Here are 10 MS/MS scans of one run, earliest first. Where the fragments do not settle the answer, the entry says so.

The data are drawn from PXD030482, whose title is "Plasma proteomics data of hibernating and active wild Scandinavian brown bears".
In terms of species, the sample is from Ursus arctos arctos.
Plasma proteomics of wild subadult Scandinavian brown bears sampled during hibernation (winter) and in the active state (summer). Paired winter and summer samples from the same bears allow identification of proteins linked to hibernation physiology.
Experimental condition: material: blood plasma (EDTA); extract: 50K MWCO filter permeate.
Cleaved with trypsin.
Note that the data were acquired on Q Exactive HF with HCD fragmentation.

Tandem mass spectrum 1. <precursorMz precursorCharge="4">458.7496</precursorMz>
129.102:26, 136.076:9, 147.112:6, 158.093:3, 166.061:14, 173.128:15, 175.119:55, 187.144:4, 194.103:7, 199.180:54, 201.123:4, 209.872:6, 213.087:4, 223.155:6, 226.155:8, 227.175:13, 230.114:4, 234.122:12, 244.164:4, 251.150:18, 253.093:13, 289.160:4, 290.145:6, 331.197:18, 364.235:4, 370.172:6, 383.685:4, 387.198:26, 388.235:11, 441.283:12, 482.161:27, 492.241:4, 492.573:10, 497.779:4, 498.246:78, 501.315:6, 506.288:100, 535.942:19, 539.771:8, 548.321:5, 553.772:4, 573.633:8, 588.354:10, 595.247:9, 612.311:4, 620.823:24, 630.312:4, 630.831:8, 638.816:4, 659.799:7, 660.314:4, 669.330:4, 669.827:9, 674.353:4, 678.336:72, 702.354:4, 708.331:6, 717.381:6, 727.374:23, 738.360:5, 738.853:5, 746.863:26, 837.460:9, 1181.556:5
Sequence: LLIHDNDKRPSGVPDR
Match confidence: favoured, 75%
Close rivals: something unlisted [outside chance, 25%]
Labelled peaks:
129.102:26 <unknown>, 136.076:9 <unknown>, 147.112:6 <unknown>, 158.093:3 <y1-NH3>, 166.061:14 <unknown>, 173.128:15 <unknown>, 175.119:55 <y1>, 187.144:4 <unknown>, 194.103:7 <y3²⁺>, 199.180:54 <a2>, 201.123:4 <unknown>, 209.872:6 <unknown>, 213.087:4 <int(PD)>, 223.155:6 <int(IH-CO)>, 226.155:8 <unknown>, 227.175:13 <b2>, 230.114:4 <unknown>, 234.122:12 <unknown>, 244.164:4 <unknown>, 251.150:18 <int(IH)>, 253.093:13 <int(HD)>, 289.160:4 <unknown>, 290.145:6 <y2>, 331.197:18 <unknown>, 364.235:4 <int(LIH)>, 370.172:6 <y3-NH3>, 383.685:4 <unknown>, 387.198:26 <y3>, 388.235:11 <unknown>, 441.283:12 <unknown>, 482.161:27 <int(HDND)>, 492.241:4 <unknown>, 492.573:10 <unknown>, 497.779:4 <y9-NH3²⁺>, 498.246:78 <y13³⁺>, 501.315:6 <unknown>, 506.288:100 <y9²⁺>, 535.942:19 <y14³⁺>, 539.771:8 <unknown>, 548.321:5 <unknown>, 553.772:4 <unknown>, 573.633:8 <y15³⁺>, 588.354:10 <unknown>, 595.247:9 <unknown>, 612.311:4 <y6-H2O>, 620.823:24 <y11²⁺>, 630.312:4 <unknown>, 630.831:8 <unknown>, 638.816:4 <unknown>, 659.799:7 <unknown>, 660.314:4 <unknown>, 669.330:4 <y12-H2O²⁺>, 669.827:9 <y12-NH3²⁺>, 674.353:4 <unknown>, 678.336:72 <y12²⁺>, 702.354:4 <unknown>, 708.331:6 <unknown>, 717.381:6 <unknown>, 727.374:23 <y7>, 738.360:5 <unknown>, 738.853:5 <unknown>, 746.863:26 <y13²⁺>, 837.460:9 <unknown>, 1181.556:5 <unknown>

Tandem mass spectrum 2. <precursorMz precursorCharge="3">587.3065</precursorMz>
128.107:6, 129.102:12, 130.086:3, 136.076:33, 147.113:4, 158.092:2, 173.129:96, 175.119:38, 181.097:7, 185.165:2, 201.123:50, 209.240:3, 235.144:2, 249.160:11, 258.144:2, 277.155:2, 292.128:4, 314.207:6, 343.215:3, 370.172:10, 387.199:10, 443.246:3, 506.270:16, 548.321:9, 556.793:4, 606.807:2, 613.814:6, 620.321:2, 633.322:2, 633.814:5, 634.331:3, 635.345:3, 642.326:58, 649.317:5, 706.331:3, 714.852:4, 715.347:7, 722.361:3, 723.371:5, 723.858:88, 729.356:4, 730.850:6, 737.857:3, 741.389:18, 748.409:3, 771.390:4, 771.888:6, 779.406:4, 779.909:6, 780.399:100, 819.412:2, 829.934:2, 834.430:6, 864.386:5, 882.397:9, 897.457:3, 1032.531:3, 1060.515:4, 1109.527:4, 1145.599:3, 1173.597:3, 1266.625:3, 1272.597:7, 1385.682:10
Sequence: TVIYGNSNR(me)PSGIPDR
Match confidence: uncertain, 60%
Close rivals: something unlisted [uncertain, 40%]
Labelled peaks:
128.107:6 <unknown>, 129.102:12 <unknown>, 130.086:3 <unknown>, 136.076:33 <imm(Y)>, 147.113:4 <unknown>, 158.092:2 <y1-NH3>, 173.129:96 <a2>, 175.119:38 <y1>, 181.097:7 <unknown>, 185.165:2 <unknown>, 201.123:50 <b2>, 209.240:3 <unknown>, 235.144:2 <unknown>, 249.160:11 <int(IY-CO)>, 258.144:2 <int(SGI)>, 277.155:2 <int(IY)>, 292.128:4 <unknown>, 314.207:6 <b3>, 343.215:3 <unknown>, 370.172:10 <y3-NH3>, 387.199:10 <y3>, 443.246:3 <unknown>, 506.270:16 <unknown>, 548.321:9 <unknown>, 556.793:4 <y10²⁺>, 606.807:2 <unknown>, 613.814:6 <y11²⁺>, 620.321:2 <unknown>, 633.322:2 <y12-H2O²⁺>, 633.814:5 <y12-NH3²⁺>, 634.331:3 <unknown>, 635.345:3 <unknown>, 642.326:58 <y12²⁺>, 649.317:5 <unknown>, 706.331:3 <unknown>, 714.852:4 <y13-H2O²⁺>, 715.347:7 <y13-NH3²⁺>, 722.361:3 <unknown>, 723.371:5 <y7-H2O>, 723.858:88 <y13²⁺>, 729.356:4 <unknown>, 730.850:6 <unknown>, 737.857:3 <unknown>, 741.389:18 <y7>, 748.409:3 <unknown>, 771.390:4 <y14-H2O²⁺>, 771.888:6 <y14-NH3²⁺>, 779.406:4 <unknown>, 779.909:6 <unknown>, 780.399:100 <y14²⁺>, 819.412:2 <unknown>, 829.934:2 <y15²⁺>, 834.430:6 <unknown>, 864.386:5 <unknown>, 882.397:9 <unknown>, 897.457:3 <unknown>, 1032.531:3 <unknown>, 1060.515:4 <unknown>, 1109.527:4 <unknown>, 1145.599:3 <unknown>, 1173.597:3 <unknown>, 1266.625:3 <y12-NH3>, 1272.597:7 <unknown>, 1385.682:10 <unknown>

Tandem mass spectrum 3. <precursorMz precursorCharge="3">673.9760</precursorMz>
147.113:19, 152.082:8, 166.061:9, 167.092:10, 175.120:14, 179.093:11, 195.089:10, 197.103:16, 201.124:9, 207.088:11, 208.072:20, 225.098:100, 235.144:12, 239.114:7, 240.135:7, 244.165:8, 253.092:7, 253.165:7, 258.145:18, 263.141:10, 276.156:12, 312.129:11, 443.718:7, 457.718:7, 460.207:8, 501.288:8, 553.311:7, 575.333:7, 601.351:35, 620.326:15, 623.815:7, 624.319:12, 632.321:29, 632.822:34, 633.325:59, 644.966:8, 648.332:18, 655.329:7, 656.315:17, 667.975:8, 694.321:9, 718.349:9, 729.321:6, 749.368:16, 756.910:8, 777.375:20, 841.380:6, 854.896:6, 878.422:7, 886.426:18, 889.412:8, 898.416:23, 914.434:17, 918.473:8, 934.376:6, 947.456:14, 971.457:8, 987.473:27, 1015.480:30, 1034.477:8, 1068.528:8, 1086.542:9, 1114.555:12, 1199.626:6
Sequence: SHSS(fo)FSC(cam)LVTHEGSTVEK
Match confidence: uncertain, 45%
Close rivals: SHSSFS(fo)C(cam)LVTHEGSTVEK [uncertain, 45%]
Labelled peaks (first sequence):
147.113:19 <y1>, 152.082:8 <unknown>, 166.061:9 <unknown>, 167.092:10 <unknown>, 175.120:14 <unknown>, 179.093:11 <unknown>, 195.089:10 <unknown>, 197.103:16 <a2>, 201.124:9 <unknown>, 207.088:11 <b2-H2O>, 208.072:20 <unknown>, 225.098:100 <b2>, 235.144:12 <unknown>, 239.114:7 <unknown>, 240.135:7 <unknown>, 244.165:8 <unknown>, 253.092:7 <unknown>, 253.165:7 <unknown>, 258.145:18 <y2-H2O>, 263.141:10 <unknown>, 276.156:12 <y2>, 312.129:11 <b3>, 443.718:7 <y8²⁺>, 457.718:7 <unknown>, 460.207:8 <unknown>, 501.288:8 <unknown>, 553.311:7 <unknown>, 575.333:7 <unknown>, 601.351:35 <unknown>, 620.326:15 <y6>, 623.815:7 <unknown>, 624.319:12 <unknown>, 632.321:29 <unknown>, 632.822:34 <unknown>, 633.325:59 <unknown>, 644.966:8 <y17³⁺>, 648.332:18 <unknown>, 655.329:7 <unknown>, 656.315:17 <unknown>, 667.975:8 <parent-H2O³⁺>, 694.321:9 <unknown>, 718.349:9 <unknown>, 729.321:6 <unknown>, 749.368:16 <y7>, 756.910:8 <unknown>, 777.375:20 <unknown>, 841.380:6 <unknown>, 854.896:6 <y15²⁺>, 878.422:7 <unknown>, 886.426:18 <y8>, 889.412:8 <y16-H2O²⁺>, 898.416:23 <y16²⁺>, 914.434:17 <unknown>, 918.473:8 <unknown>, 934.376:6 <b8>, 947.456:14 <unknown>, 971.457:8 <unknown>, 987.473:27 <y9>, 1015.480:30 <unknown>, 1034.477:8 <unknown>, 1068.528:8 <y10-H2O>, 1086.542:9 <y10>, 1114.555:12 <unknown>, 1199.626:6 <y11>

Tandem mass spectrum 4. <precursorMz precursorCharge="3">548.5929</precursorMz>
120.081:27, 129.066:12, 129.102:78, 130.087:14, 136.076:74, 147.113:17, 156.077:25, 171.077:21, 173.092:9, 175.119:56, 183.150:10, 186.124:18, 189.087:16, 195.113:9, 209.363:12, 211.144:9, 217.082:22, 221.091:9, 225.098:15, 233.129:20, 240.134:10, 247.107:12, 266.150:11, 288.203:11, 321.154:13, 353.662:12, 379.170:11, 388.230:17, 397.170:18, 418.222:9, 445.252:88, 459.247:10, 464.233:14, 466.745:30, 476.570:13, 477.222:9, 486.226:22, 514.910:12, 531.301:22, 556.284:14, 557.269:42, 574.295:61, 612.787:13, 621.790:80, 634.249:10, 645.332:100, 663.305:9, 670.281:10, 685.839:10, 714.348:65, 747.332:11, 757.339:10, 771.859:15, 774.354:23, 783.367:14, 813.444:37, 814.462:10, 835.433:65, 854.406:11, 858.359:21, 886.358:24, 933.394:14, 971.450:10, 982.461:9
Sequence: TDGKEGEFIAEGGGVR plus a sodium ion in place of a proton (+21.982 Da), site not determined
Match confidence: probable, 90%
Close rivals: none in contention
Labelled peaks:
120.081:27 <imm(F)>, 129.066:12 <unknown>, 129.102:78 <unknown>, 130.087:14 <unknown>, 136.076:74 <unknown>, 147.113:17 <unknown>, 156.077:25 <unknown>, 171.077:21 <unknown>, 173.092:9 <unknown>, 175.119:56 <y1>, 183.150:10 <unknown>, 186.124:18 <int(GK)>, 189.087:16 <a2>, 195.113:9 <unknown>, 209.363:12 <unknown>, 211.144:9 <unknown>, 217.082:22 <b2>, 221.091:9 <unknown>, 225.098:15 <unknown>, 233.129:20 <unknown>, 240.134:10 <unknown>, 247.107:12 <unknown>, 266.150:11 <unknown>, 288.203:11 <unknown>, 321.154:13 <unknown>, 353.662:12 <unknown>, 379.170:11 <unknown>, 388.230:17 <y4>, 397.170:18 <unknown>, 418.222:9 <unknown>, 445.252:88 <y5>, 459.247:10 <unknown>, 464.233:14 <unknown>, 466.745:30 <unknown>, 476.570:13 <y14³⁺>, 477.222:9 <unknown>, 486.226:22 <unknown>, 514.910:12 <y15³⁺>, 531.301:22 <unknown>, 556.284:14 <y6-H2O>, 557.269:42 <y11²⁺>, 574.295:61 <y6>, 612.787:13 <y12-H2O²⁺>, 621.790:80 <y12²⁺>, 634.249:10 <unknown>, 645.332:100 <y7>, 663.305:9 <unknown>, 670.281:10 <unknown>, 685.839:10 <y13²⁺>, 714.348:65 <y14²⁺>, 747.332:11 <unknown>, 757.339:10 <unknown>, 771.859:15 <y15²⁺>, 774.354:23 <unknown>, 783.367:14 <unknown>, 813.444:37 <unknown>, 814.462:10 <unknown>, 835.433:65 <unknown>, 854.406:11 <unknown>, 858.359:21 <a8>, 886.358:24 <b8>, 933.394:14 <unknown>, 971.450:10 <unknown>, 982.461:9 <unknown>

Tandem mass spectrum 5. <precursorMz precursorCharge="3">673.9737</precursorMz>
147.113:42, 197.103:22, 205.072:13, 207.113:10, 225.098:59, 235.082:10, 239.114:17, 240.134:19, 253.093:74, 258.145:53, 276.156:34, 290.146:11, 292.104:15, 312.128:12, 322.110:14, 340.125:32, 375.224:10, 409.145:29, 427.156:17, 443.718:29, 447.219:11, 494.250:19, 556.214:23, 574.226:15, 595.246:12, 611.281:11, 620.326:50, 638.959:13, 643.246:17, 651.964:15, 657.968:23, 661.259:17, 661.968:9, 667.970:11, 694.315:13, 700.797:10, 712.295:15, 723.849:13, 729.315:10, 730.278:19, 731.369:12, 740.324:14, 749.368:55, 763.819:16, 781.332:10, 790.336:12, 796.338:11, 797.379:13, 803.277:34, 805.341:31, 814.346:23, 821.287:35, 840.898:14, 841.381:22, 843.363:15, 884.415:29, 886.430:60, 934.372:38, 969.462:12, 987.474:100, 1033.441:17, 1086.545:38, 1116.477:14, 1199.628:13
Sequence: (fo)-SHSSFSC(cam)LVTHEGSTVEK
Match confidence: favoured, 65%
Close rivals: S(fo)HSSFSC(cam)LVTHEGSTVEK [outside chance, 25%]
Labelled peaks (first sequence):
147.113:42 <y1>, 197.103:22 <unknown>, 205.072:13 <unknown>, 207.113:10 <unknown>, 225.098:59 <a2>, 235.082:10 <b2-H2O>, 239.114:17 <int(TH)>, 240.134:19 <unknown>, 253.093:74 <b2>, 258.145:53 <y2-H2O>, 276.156:34 <y2>, 290.146:11 <unknown>, 292.104:15 <unknown>, 312.128:12 <a3>, 322.110:14 <unknown>, 340.125:32 <b3>, 375.224:10 <y3>, 409.145:29 <b4-H2O>, 427.156:17 <b4>, 443.718:29 <y8²⁺>, 447.219:11 <unknown>, 494.250:19 <unknown>, 556.214:23 <b5-H2O>, 574.226:15 <b5>, 595.246:12 <unknown>, 611.281:11 <unknown>, 620.326:50 <y6>, 638.959:13 <unknown>, 643.246:17 <b6-H2O>, 651.964:15 <unknown>, 657.968:23 <unknown>, 661.259:17 <b6>, 661.968:9 <unknown>, 667.970:11 <parent-H2O³⁺>, 694.315:13 <unknown>, 700.797:10 <b12²⁺>, 712.295:15 <unknown>, 723.849:13 <y13²⁺>, 729.315:10 <b13²⁺>, 730.278:19 <unknown>, 731.369:12 <unknown>, 740.324:14 <unknown>, 749.368:55 <y7>, 763.819:16 <b14-H2O²⁺>, 781.332:10 <unknown>, 790.336:12 <unknown>, 796.338:11 <unknown>, 797.379:13 <y14²⁺>, 803.277:34 <b7-H2O>, 805.341:31 <unknown>, 814.346:23 <b15-H2O²⁺>, 821.287:35 <b7>, 840.898:14 <y15²⁺>, 841.381:22 <unknown>, 843.363:15 <unknown>, 884.415:29 <y16²⁺>, 886.430:60 <y8>, 934.372:38 <b8>, 969.462:12 <y9-H2O>, 987.474:100 <y9>, 1033.441:17 <b9>, 1086.545:38 <y10>, 1116.477:14 <b10-H2O>, 1199.628:13 <y11>

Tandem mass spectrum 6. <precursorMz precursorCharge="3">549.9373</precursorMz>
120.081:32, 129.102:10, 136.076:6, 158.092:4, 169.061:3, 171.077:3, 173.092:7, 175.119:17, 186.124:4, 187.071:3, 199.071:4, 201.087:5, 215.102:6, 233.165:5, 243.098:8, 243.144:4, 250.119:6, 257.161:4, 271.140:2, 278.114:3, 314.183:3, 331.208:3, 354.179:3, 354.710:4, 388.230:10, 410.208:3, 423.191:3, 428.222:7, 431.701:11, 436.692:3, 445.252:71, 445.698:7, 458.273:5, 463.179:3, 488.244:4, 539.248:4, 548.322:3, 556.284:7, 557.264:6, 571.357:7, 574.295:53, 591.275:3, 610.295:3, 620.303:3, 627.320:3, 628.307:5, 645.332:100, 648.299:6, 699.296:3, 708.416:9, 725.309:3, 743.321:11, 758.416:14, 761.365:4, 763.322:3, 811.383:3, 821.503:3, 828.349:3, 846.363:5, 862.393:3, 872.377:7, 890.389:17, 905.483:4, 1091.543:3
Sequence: (+26)-TDGKEGEFIAEGGGVR
Match confidence: probable, 85%
Close rivals: something unlisted [outside chance, 15%]
Modifications: an acetaldehyde adduct on the N-terminus | Monoisotopic mass: 1646.7900 Da | Matched intensity: 75% | Bonds covered: 10 of 15
Labelled peaks:
120.081:32 <imm(F)>, 129.102:10 <unknown>, 136.076:6 <unknown>, 158.092:4 <y1-NH3>, 169.061:3 <int(EG-H2O)>, 171.077:3 <unknown>, 173.092:7 <int(AE-CO)>, 175.119:17 <y1>, 186.124:4 <int(GK)>, 187.071:3 <int(EG)>, 199.071:4 <unknown>, 201.087:5 <int(AE)>, 215.102:6 <a2>, 233.165:5 <unknown>, 243.098:8 <b2>, 243.144:4 <unknown>, 250.119:6 <unknown>, 257.161:4 <y2-NH3>, 271.140:2 <int(GGGV)>, 278.114:3 <unknown>, 314.183:3 <y3-NH3>, 331.208:3 <y3>, 354.179:3 <unknown>, 354.710:4 <unknown>, 388.230:10 <y4>, 410.208:3 <b4-H2O>, 423.191:3 <unknown>, 428.222:7 <unknown>, 431.701:11 <unknown>, 436.692:3 <b8-H2O²⁺>, 445.252:71 <y5>, 445.698:7 <b8²⁺>, 458.273:5 <unknown>, 463.179:3 <int(EGEF)>, 488.244:4 <unknown>, 539.248:4 <b5-H2O>, 548.322:3 <unknown>, 556.284:7 <y6-H2O>, 557.264:6 <unknown>, 571.357:7 <unknown>, 574.295:53 <y6>, 591.275:3 <unknown>, 610.295:3 <unknown>, 620.303:3 <unknown>, 627.320:3 <y7-H2O>, 628.307:5 <y7-NH3>, 645.332:100 <y7>, 648.299:6 <unknown>, 699.296:3 <unknown>, 708.416:9 <unknown>, 725.309:3 <b7-H2O>, 743.321:11 <b7>, 758.416:14 <y8>, 761.365:4 <unknown>, 763.322:3 <unknown>, 811.383:3 <unknown>, 821.503:3 <unknown>, 828.349:3 <unknown>, 846.363:5 <unknown>, 862.393:3 <a8>, 872.377:7 <b8-H2O>, 890.389:17 <b8>, 905.483:4 <y9>, 1091.543:3 <y11>

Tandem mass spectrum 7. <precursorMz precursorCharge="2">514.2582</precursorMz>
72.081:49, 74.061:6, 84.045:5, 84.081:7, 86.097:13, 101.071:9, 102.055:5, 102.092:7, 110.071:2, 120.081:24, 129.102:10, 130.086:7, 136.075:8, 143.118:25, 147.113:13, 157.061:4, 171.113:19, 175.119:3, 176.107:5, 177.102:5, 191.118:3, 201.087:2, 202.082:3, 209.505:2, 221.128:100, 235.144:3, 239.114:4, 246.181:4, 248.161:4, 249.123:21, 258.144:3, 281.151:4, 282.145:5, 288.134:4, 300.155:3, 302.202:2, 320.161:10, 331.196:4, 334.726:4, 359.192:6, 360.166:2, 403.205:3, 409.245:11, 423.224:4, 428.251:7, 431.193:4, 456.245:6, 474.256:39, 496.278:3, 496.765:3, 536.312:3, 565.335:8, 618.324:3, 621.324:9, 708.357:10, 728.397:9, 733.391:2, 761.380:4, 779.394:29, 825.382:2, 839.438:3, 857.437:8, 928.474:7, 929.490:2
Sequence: TFASFPT(fo)TK
Match confidence: uncertain, 60%
Close rivals: TFASFPTT(fo)K [outside chance, 25%]
Labelled peaks (first sequence):
72.081:49 <unknown>, 74.061:6 <a1>, 84.045:5 <unknown>, 84.081:7 <imm(K-NH3)>, 86.097:13 <unknown>, 101.071:9 <unknown>, 102.055:5 <unknown>, 102.092:7 <unknown>, 110.071:2 <unknown>, 120.081:24 <imm(F)>, 129.102:10 <y1-H2O>, 130.086:7 <y1-NH3>, 136.075:8 <unknown>, 143.118:25 <unknown>, 147.113:13 <y1>, 157.061:4 <unknown>, 171.113:19 <unknown>, 175.119:3 <unknown>, 176.107:5 <unknown>, 177.102:5 <unknown>, 191.118:3 <unknown>, 201.087:2 <unknown>, 202.082:3 <unknown>, 209.505:2 <unknown>, 221.128:100 <a2>, 235.144:3 <unknown>, 239.114:4 <unknown>, 246.181:4 <unknown>, 248.161:4 <y2>, 249.123:21 <b2>, 258.144:3 <unknown>, 281.151:4 <unknown>, 282.145:5 <unknown>, 288.134:4 <unknown>, 300.155:3 <unknown>, 302.202:2 <unknown>, 320.161:10 <b3>, 331.196:4 <unknown>, 334.726:4 <unknown>, 359.192:6 <y3-H2O>, 360.166:2 <unknown>, 403.205:3 <unknown>, 409.245:11 <unknown>, 423.224:4 <unknown>, 428.251:7 <unknown>, 431.193:4 <unknown>, 456.245:6 <y4-H2O>, 474.256:39 <y4>, 496.278:3 <unknown>, 496.765:3 <unknown>, 536.312:3 <unknown>, 565.335:8 <unknown>, 618.324:3 <unknown>, 621.324:9 <y5>, 708.357:10 <y6>, 728.397:9 <unknown>, 733.391:2 <unknown>, 761.380:4 <y7-H2O>, 779.394:29 <y7>, 825.382:2 <unknown>, 839.438:3 <unknown>, 857.437:8 <unknown>, 928.474:7 <unknown>, 929.490:2 <unknown>

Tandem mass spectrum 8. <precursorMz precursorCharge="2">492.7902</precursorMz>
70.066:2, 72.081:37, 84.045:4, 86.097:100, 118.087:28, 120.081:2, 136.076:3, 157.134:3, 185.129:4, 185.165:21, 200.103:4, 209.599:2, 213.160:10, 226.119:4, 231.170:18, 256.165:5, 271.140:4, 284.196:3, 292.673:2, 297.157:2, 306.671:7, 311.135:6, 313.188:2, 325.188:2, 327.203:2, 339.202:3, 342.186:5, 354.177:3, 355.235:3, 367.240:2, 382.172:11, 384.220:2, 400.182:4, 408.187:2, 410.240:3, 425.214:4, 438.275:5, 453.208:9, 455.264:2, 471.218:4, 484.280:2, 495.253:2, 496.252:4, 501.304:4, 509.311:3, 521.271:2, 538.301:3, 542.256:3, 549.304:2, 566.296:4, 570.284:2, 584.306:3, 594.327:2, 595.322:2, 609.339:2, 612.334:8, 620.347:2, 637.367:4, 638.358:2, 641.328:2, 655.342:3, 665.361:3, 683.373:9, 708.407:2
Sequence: LVAT(fo)AQAALV
Match confidence: favoured, 80%
Close rivals: something unlisted [outside chance, 20%]
Labelled peaks:
70.066:2 <unknown>, 72.081:37 <imm(V)>, 84.045:4 <imm(Q-NH3)>, 86.097:100 <imm(L/I)>, 118.087:28 <y1>, 120.081:2 <unknown>, 136.076:3 <unknown>, 157.134:3 <int(AL-CO)>, 185.129:4 <int(AL)>, 185.165:21 <a2>, 200.103:4 <int(AQ)>, 209.599:2 <unknown>, 213.160:10 <b2>, 226.119:4 <unknown>, 231.170:18 <y2>, 256.165:5 <int(AAL)>, 271.140:4 <int(AQA)>, 284.196:3 <b3>, 292.673:2 <unknown>, 297.157:2 <unknown>, 306.671:7 <unknown>, 311.135:6 <unknown>, 313.188:2 <unknown>, 325.188:2 <unknown>, 327.203:2 <unknown>, 339.202:3 <unknown>, 342.186:5 <unknown>, 354.177:3 <unknown>, 355.235:3 <y4-H2O>, 367.240:2 <unknown>, 382.172:11 <unknown>, 384.220:2 <unknown>, 400.182:4 <int(AT(fo)AQ)>, 408.187:2 <unknown>, 410.240:3 <unknown>, 425.214:4 <unknown>, 438.275:5 <unknown>, 453.208:9 <unknown>, 455.264:2 <unknown>, 471.218:4 <unknown>, 484.280:2 <b5>, 495.253:2 <unknown>, 496.252:4 <unknown>, 501.304:4 <y5>, 509.311:3 <unknown>, 521.271:2 <unknown>, 538.301:3 <unknown>, 542.256:3 <unknown>, 549.304:2 <unknown>, 566.296:4 <unknown>, 570.284:2 <unknown>, 584.306:3 <unknown>, 594.327:2 <b6-H2O>, 595.322:2 <unknown>, 609.339:2 <unknown>, 612.334:8 <b6>, 620.347:2 <unknown>, 637.367:4 <unknown>, 638.358:2 <unknown>, 641.328:2 <unknown>, 655.342:3 <unknown>, 665.361:3 <b7-H2O>, 683.373:9 <b7>, 708.407:2 <unknown>

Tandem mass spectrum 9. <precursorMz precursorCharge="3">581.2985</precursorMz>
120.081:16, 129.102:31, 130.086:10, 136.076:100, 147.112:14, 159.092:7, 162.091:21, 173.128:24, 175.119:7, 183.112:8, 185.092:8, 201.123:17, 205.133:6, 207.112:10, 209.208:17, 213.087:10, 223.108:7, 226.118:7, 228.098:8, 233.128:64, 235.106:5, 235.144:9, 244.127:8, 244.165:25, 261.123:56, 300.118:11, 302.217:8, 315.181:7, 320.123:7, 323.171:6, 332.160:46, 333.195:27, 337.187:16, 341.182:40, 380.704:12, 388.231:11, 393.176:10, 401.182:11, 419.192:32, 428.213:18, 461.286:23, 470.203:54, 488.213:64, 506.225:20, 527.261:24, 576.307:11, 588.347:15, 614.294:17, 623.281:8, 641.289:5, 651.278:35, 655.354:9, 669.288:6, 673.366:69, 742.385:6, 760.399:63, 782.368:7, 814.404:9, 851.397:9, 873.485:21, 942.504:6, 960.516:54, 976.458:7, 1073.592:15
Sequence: (+26)-YAASSYLSLSPDKWK
Match confidence: probable, 90%
Close rivals: none in contention
Modifications: an acetaldehyde adduct on the N-terminus | Monoisotopic mass: 1740.8723 Da | Matched intensity: 79% | Bonds covered: 12 of 14
Labelled peaks:
120.081:16 <unknown>, 129.102:31 <y1-H2O>, 130.086:10 <y1-NH3>, 136.076:100 <imm(Y)>, 147.112:14 <y1>, 159.092:7 <imm(W)>, 162.091:21 <a1>, 173.128:24 <int(LS-CO)>, 175.119:7 <unknown>, 183.112:8 <int(LS-H2O)>, 185.092:8 <int(SP)>, 201.123:17 <int(LS)>, 205.133:6 <unknown>, 207.112:10 <unknown>, 209.208:17 <unknown>, 213.087:10 <int(PD)>, 223.108:7 <unknown>, 226.118:7 <unknown>, 228.098:8 <unknown>, 233.128:64 <a2>, 235.106:5 <unknown>, 235.144:9 <unknown>, 244.127:8 <int(DK)>, 244.165:25 <unknown>, 261.123:56 <b2>, 300.118:11 <int(SPD)>, 302.217:8 <unknown>, 315.181:7 <y2-H2O>, 320.123:7 <unknown>, 323.171:6 <unknown>, 332.160:46 <b3>, 333.195:27 <y2>, 337.187:16 <y5²⁺>, 341.182:40 <int(PDK)>, 380.704:12 <y6²⁺>, 388.231:11 <unknown>, 393.176:10 <unknown>, 401.182:11 <b4-H2O>, 419.192:32 <b4>, 428.213:18 <int(SPDK)>, 461.286:23 <y3>, 470.203:54 <unknown>, 488.213:64 <b5-H2O>, 506.225:20 <b5>, 527.261:24 <int(PDKW)>, 576.307:11 <unknown>, 588.347:15 <unknown>, 614.294:17 <unknown>, 623.281:8 <unknown>, 641.289:5 <a6>, 651.278:35 <b6-H2O>, 655.354:9 <y5-H2O>, 669.288:6 <b6>, 673.366:69 <y5>, 742.385:6 <y6-H2O>, 760.399:63 <y6>, 782.368:7 <b7>, 814.404:9 <unknown>, 851.397:9 <b8-H2O>, 873.485:21 <y7>, 942.504:6 <y8-H2O>, 960.516:54 <y8>, 976.458:7 <unknown>, 1073.592:15 <y9>

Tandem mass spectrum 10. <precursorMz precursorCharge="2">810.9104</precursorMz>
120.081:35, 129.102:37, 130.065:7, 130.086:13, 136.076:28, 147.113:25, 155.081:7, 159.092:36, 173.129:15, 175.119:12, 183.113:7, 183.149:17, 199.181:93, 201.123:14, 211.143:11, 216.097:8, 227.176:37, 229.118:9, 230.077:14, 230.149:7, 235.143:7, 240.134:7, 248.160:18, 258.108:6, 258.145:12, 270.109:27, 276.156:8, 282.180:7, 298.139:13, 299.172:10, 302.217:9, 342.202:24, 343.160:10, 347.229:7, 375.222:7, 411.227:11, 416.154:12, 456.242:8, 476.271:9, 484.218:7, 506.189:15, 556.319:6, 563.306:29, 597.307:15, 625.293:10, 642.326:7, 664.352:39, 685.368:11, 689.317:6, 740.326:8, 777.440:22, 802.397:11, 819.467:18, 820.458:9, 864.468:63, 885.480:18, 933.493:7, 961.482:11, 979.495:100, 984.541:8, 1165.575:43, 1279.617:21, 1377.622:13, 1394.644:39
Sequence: LLDNWDSLTST(fo)VTK
Match confidence: uncertain, 60%
Close rivals: LLDNWDSLTSTVT(fo)K [outside chance, 20%]; LLDNWDSLTS(fo)TVTK [outside chance, 5%]
Labelled peaks (first sequence):
120.081:35 <unknown>, 129.102:37 <y1-H2O>, 130.065:7 <unknown>, 130.086:13 <y1-NH3>, 136.076:28 <unknown>, 147.113:25 <y1>, 155.081:7 <unknown>, 159.092:36 <imm(W)>, 173.129:15 <int(SL-CO)>, 175.119:12 <unknown>, 183.113:7 <int(SL-H2O)>, 183.149:17 <unknown>, 199.181:93 <a2>, 201.123:14 <int(SL)>, 211.143:11 <unknown>, 216.097:8 <unknown>, 227.176:37 <b2>, 229.118:9 <int(LD)>, 230.077:14 <int(DN)>, 230.149:7 <y2-H2O>, 235.143:7 <unknown>, 240.134:7 <unknown>, 248.160:18 <y2>, 258.108:6 <unknown>, 258.145:12 <unknown>, 270.109:27 <unknown>, 276.156:8 <unknown>, 282.180:7 <unknown>, 298.139:13 <unknown>, 299.172:10 <unknown>, 302.217:9 <unknown>, 342.202:24 <b3>, 343.160:10 <int(LDN)>, 347.229:7 <y3>, 375.222:7 <unknown>, 411.227:11 <unknown>, 416.154:12 <int(DNW)>, 456.242:8 <b4>, 476.271:9 <y4>, 484.218:7 <unknown>, 506.189:15 <unknown>, 556.319:6 <unknown>, 563.306:29 <y5>, 597.307:15 <unknown>, 625.293:10 <b5-NH3>, 642.326:7 <b5>, 664.352:39 <y6>, 685.368:11 <unknown>, 689.317:6 <y12-NH3²⁺>, 740.326:8 <b6-NH3>, 777.440:22 <y7>, 802.397:11 <parent-NH3²⁺>, 819.467:18 <unknown>, 820.458:9 <unknown>, 864.468:63 <y8>, 885.480:18 <unknown>, 933.493:7 <unknown>, 961.482:11 <y9-H2O>, 979.495:100 <y9>, 984.541:8 <unknown>, 1165.575:43 <y10>, 1279.617:21 <y11>, 1377.622:13 <y12-NH3>, 1394.644:39 <y12>